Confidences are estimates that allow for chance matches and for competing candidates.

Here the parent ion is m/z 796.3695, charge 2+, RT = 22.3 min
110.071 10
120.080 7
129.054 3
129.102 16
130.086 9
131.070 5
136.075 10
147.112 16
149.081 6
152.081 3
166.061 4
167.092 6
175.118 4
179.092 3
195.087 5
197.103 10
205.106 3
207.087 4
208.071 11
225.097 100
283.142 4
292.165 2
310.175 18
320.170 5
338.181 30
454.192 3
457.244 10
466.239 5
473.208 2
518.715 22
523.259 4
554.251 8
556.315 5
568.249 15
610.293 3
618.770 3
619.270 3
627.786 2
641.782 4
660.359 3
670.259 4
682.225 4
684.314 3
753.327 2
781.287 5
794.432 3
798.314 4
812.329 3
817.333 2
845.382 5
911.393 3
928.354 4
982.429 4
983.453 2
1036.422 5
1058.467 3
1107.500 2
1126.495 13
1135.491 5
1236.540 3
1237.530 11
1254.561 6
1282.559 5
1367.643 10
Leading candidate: SHIQGSHC[Carbamidomethyl]EVFYK
Confidence in the match: 99%
Molecular formula: C70H102N20O21S | Mass error: -0.3 ppm | Bonds covered: 11 of 12 | From protein: Zinc finger protein 532 (ZNF532, Q9HCE3) | Location: 859-871 | Species: Homo sapiens | Precursor neutral mass: 1590.724 Da
Ion assignments:
110.071 10 H immonium
120.080 7 F immonium
129.054 3 ?
129.102 16 y1-H2O
130.086 9 y1-NH3
131.070 5 ?
136.075 10 Y immonium
147.112 16 y1
149.081 6 ?
152.081 3 ?
166.061 4 ?
167.092 6 ?
175.118 4 ?
179.092 3 ?
195.087 5 ?
197.103 10 a2
205.106 3 ?
207.087 4 b2-H2O
208.071 11 ?
225.097 100 b2
283.142 4 ?
292.165 2 y2-H2O
310.175 18 y2
320.170 5 b3-H2O
338.181 30 b3
454.192 3 b8(2+)
457.244 10 y3
466.239 5 b4
473.208 2 ?
518.715 22 b9(2+)
523.259 4 b5
554.251 8 ?
556.315 5 y4
568.249 15 b10(2+)
610.293 3 b6
618.770 3 y10-H2O(2+)
619.270 3 y10-NH3(2+)
627.786 2 y10(2+)
641.782 4 b11(2+)
660.359 3 ?
670.259 4 ?
682.225 4 ?
684.314 3 ?
753.327 2 ?
781.287 5 ?
794.432 3 ?
798.314 4 ?
812.329 3 ?
817.333 2 ?
845.382 5 y6
911.393 3 ?
928.354 4 ?
982.429 4 ?
983.453 2 ?
1036.422 5 b9
1058.467 3 ?
1107.500 2 a10
1126.495 13 y9
1135.491 5 b10
1236.540 3 y10-H2O
1237.530 11 y10-NH3
1254.561 6 y10
1282.559 5 b11
1367.643 10 y11

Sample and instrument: Sample from Homo sapiens. Conditions of this sample: run type: fraction series; strain: MHCC97H; material: cells; health: hepatocellular carcinoma; method: Q Exactive, data-dependent LC-MS/MS. Precursor fragmentation: HCD.